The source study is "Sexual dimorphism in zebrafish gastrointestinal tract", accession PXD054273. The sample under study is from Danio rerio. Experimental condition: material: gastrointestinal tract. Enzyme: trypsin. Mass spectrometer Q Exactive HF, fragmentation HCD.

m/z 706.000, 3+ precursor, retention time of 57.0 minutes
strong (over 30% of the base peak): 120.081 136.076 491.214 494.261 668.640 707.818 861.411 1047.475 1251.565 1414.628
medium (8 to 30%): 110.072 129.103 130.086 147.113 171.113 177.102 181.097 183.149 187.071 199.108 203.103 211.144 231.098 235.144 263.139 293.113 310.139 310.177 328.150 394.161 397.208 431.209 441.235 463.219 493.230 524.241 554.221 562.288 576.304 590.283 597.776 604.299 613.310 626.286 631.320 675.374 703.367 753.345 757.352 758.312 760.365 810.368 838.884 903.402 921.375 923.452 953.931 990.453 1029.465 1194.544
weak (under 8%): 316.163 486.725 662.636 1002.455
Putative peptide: no peptide assigned